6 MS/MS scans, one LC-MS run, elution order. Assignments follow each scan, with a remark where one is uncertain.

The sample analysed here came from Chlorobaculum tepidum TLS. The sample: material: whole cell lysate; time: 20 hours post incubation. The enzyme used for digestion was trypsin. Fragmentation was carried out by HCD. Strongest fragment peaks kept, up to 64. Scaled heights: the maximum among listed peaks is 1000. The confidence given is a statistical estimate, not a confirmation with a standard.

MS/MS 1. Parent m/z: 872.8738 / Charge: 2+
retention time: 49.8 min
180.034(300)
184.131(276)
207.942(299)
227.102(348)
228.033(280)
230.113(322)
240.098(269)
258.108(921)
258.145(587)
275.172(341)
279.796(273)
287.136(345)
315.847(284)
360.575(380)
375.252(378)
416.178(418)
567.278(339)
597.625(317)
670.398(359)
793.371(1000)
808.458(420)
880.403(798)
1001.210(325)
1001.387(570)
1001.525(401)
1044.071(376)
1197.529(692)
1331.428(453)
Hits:
1. SAQEMSETSPEYEQK isolated at M+1 (confidence 99%)
Cleavages seen: 7 of 14; Protein's organism: Chlorobaculum tepidum; Stretches of unproven order: S1-Q3, S6-T8, P10-E11, Y12-E13, Q14-K15
Assignments:
258.145,y2-NH3
275.172,y2
287.136,b3
416.178,b4
567.278,y4
793.371,y6
880.403,y7
1197.529,y10

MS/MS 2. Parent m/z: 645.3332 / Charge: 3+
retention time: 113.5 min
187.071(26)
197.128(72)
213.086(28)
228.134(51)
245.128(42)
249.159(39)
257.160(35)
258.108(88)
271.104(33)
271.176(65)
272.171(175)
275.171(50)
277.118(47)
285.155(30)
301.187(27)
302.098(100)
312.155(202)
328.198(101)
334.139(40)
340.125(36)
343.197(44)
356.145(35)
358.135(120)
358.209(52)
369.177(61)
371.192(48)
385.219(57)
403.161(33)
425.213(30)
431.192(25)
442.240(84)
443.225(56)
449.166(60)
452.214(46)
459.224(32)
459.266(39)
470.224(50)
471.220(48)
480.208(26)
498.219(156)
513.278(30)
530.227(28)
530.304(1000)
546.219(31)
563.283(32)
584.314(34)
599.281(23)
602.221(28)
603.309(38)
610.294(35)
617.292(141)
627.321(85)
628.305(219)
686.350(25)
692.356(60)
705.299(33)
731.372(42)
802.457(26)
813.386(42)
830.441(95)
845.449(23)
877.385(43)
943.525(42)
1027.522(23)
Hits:
1. DGVKYPAVLITAGM(+15.99)NDPR isolated at M+1 (confidence 80%)
2. anything else (confidence 20%)
Assignments:
272.171,y2
563.283,b5
705.299,y6
731.372,b7
813.386,y8-CH4SO
830.441,b8
877.385,y8
943.525,b9

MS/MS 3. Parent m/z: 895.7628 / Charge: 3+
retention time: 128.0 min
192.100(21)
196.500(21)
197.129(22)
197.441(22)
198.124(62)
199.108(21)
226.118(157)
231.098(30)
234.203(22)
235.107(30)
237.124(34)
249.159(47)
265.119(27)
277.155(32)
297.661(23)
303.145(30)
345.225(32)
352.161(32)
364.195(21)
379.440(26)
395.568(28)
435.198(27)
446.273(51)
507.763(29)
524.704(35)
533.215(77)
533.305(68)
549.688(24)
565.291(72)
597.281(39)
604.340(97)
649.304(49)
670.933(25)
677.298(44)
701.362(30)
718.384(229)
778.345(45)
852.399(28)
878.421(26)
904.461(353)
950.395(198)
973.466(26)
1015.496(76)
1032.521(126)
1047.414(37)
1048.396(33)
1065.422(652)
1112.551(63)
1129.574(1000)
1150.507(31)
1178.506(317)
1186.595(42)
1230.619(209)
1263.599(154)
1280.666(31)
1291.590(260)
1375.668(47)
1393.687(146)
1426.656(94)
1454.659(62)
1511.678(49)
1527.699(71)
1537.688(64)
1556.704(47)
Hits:
1. YRDNQTGDDLLYTPQWNASTGLR isolated at M+1 (confidence 99%)
Cleavages seen: 16 of 22; Protein's organism: Chlorobaculum tepidum; Stretches of unproven order: Y1-D3, N4-Q5, G7-D8, G21-R23
Assignments:
198.124,internal PQ-CO
199.108,internal TP
226.118,internal PQ
237.124,internal YT-CO
249.159,internal LY-CO
265.119,internal YT
277.155,internal LY
303.145,b2-NH3
345.225,y3
435.198,b3
446.273,y4
507.763,y9-H2O++
524.704,b9-NH3++
533.215,b9++
533.305,y5
565.291,y10++
597.281,internal PQWNA
604.340,y6
649.304,a5
677.298,b5
701.362,y7-NH3
718.384,y7
778.345,b6
904.461,y8
950.395,b8
1015.496,y9-NH3
1032.521,y9
1047.414,b9-H2O
1048.396,b9-NH3
1065.422,b9
1112.551,y10-NH3
1129.574,y10
1150.507,a10
1178.506,b10
1230.619,y11
1263.599,a11
1291.590,b11
1375.668,y12-H2O
1393.687,y12
1426.656,a12
1454.659,b12
1537.688,b13-H2O

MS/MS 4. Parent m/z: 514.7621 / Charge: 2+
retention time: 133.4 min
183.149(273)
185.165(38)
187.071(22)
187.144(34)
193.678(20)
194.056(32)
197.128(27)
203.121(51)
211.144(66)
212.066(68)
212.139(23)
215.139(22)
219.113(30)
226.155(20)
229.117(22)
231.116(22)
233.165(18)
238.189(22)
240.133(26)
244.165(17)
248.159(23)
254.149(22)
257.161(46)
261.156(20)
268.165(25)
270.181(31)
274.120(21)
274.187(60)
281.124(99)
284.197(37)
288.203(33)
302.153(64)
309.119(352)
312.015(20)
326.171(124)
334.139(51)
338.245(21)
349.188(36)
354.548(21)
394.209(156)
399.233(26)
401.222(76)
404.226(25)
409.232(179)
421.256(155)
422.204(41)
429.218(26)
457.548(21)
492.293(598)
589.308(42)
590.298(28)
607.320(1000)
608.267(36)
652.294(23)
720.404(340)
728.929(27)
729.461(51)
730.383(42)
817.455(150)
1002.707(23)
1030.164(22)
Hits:
1. GN(-17.03)GPLDAFVR (confidence 70%)
2. anything else (confidence 30%)
Assignments:
183.149,internal PL-CO
187.071,internal DA
194.056,b3-H2O
211.144,internal PL
212.066,b3
219.113,internal AF
229.117,internal LD
257.161,y2-NH3
268.165,internal GPL
274.187,y2
281.124,a4
309.119,b4
326.171,internal PLD
334.139,internal DAF
394.209,a5
404.226,y3-NH3
409.232,y7++
421.256,y3
422.204,b5
492.293,y4
589.308,y5-H2O
590.298,y5-NH3
607.320,y5
608.267,b7
720.404,y6
817.455,y7

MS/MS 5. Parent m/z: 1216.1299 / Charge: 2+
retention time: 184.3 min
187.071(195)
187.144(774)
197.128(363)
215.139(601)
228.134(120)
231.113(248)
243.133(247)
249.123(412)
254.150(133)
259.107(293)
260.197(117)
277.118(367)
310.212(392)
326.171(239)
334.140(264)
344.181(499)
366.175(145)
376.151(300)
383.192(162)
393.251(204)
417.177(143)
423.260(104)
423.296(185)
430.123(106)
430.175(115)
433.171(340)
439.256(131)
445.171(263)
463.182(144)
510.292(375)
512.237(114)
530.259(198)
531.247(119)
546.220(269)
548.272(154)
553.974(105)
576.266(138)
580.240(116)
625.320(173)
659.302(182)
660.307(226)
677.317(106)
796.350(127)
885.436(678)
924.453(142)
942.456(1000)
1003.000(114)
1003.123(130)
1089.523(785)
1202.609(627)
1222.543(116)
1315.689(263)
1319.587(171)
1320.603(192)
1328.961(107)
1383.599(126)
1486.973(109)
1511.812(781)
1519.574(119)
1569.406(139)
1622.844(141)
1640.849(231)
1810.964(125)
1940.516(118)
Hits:
1. TIEFEGIEPVIIFGPYDSYLK isolated at M+1 (confidence 99%)
Cleavages seen: 15 of 20; Protein's organism: Chlorobaculum tepidum; Stretches of unproven order: T1-I2, F4-E5, P9-V10, P15-Y16, L20-K21
Assignments:
187.071,internal EG
187.144,a2
197.128,b2-H2O
215.139,b2
243.133,internal IE
249.123,internal EF-CO
259.107,internal EF-H2O
260.197,y2
277.118,internal EF
310.212,internal PVI
326.171,b3-H2O
334.140,internal FEG
344.181,b3
376.151,internal PYD
423.260,y3
423.296,internal PVII
433.171,internal GPYD
439.256,internal IEPV
463.182,internal EFEG
510.292,y4
625.320,y5
659.302,b6-H2O
660.307,b6-H2O isotope
677.317,b6
885.436,y7
924.453,y8-H2O
942.456,y8
1089.523,y9
1202.609,y10
1315.689,y11
1511.812,y13
1622.844,y14-H2O
1640.849,y14
1810.964,y16

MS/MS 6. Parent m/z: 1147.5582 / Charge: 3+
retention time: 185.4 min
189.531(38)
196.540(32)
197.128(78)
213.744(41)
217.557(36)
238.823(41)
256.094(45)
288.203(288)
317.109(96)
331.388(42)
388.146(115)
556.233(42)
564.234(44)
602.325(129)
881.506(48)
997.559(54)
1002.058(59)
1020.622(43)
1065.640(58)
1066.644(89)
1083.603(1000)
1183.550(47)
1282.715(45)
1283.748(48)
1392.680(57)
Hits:
1. SDNALGVALGIEVLHNFTLM(+15.99)HDDIMDQADLR isolated at M+1 (confidence 35%)
2. SDNALGVALGIEVLHNFTLMHDDIM(+15.99)DQADLR isolated at M+1 (confidence 20%)
3. SDNALGVALGIEVLHN(+0.98)FTLM(+15.99)HDDIMDQADLR (confidence 5%)
4. anything else (confidence 40%)
Assignments (best match):
288.203,y2
317.109,b3
388.146,b4
602.325,y5